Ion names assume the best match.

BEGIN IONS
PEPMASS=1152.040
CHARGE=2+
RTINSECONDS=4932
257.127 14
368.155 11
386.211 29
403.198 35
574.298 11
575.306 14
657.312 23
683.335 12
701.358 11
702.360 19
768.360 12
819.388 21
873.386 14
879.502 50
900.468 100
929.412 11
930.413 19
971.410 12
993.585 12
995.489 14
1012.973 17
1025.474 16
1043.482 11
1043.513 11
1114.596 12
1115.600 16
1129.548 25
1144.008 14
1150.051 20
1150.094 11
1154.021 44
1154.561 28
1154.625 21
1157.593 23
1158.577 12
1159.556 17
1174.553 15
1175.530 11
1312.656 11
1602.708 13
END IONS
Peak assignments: 257.127 (y2-H2O), 403.198 (y3), 657.312 (b6), 701.358 (y6), 873.386 (b8), 930.413 (b9), 1025.474 (b10-H2O), 1043.482 (b10), 1129.548 (y10), 1174.553 (b11), 1602.708 (b15)
ID: VAEDLESEGLMAEEVQAVQQQ
Conf.: probable, 90%
Modified residues: none | Theoretical neutral mass: 2302.0635 Da | Explained intensity: 25% | Bonds covered: 7 of 20 | Neutral mass: 2302.065 Da | Residues the ladder does not order: V1-E6, S7-E8, A12-V15, Q16-V18

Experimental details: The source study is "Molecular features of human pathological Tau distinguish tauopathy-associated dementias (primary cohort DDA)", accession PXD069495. The sample was taken from Homo sapiens. Recorded for this sample: material: cerebral cortex; clinical group: Alzheimer disease; extract: sarkosyl-insoluble fraction. The protease here was trypsin. The mass spectrometer was timsTOF Pro.